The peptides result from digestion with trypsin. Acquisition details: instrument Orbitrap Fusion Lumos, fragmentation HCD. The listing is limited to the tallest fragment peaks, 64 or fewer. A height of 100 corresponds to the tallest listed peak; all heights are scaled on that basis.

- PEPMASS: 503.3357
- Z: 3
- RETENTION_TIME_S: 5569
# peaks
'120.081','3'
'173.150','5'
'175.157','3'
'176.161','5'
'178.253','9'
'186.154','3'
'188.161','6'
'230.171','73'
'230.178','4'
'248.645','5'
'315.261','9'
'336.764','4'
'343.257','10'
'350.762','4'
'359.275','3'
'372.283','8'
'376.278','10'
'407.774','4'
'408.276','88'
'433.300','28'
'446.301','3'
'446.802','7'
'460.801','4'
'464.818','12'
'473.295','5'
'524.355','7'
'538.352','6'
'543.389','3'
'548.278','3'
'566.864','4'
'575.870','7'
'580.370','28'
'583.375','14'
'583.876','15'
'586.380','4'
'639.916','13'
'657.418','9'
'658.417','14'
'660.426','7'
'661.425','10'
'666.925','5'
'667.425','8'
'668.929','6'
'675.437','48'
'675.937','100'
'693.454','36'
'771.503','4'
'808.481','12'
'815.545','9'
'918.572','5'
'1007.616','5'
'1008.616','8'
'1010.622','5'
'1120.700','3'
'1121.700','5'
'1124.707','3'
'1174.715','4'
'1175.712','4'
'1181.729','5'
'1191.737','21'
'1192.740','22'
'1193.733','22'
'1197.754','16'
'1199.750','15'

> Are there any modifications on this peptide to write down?
Yes. What should be reported: a TMT 6/10/11-plex tag on the N-terminus, a TMT 6/10/11-plex tag on K2 and a TMT 6/10/11-plex tag on K7.

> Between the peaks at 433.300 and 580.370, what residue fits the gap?
Taking the difference yields 147.070, in agreement with phenylalanine (F), residue mass 147.068.

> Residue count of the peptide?
7 residues long.

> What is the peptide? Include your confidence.
[TMT6plex]-IK[TMT6plex]DLFGK[TMT6plex] (confidence 99%)

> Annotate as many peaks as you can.
y1 = 376.278, y2 = 433.300, y3 = 580.370, y4 = 693.454, y5 = 808.481, y6++ = 583.375, b1 = 343.257, b2++ = 350.762, b3 = 815.545, b3++ = 408.276, b4++ = 464.818, b5++ = 538.352, b6++ = 566.864, a1 = 315.261, K[TMT6plex]DL internal = 586.380, immonium F = 120.081, cleaved tag = 230.171, y6++ isotope = 583.876

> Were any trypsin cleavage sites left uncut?
The sequence shows 1: after K2.

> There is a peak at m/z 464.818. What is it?
The peak at m/z 464.818 belongs to b4++, i.e. the first 4 residues (IKDL), charge 2+.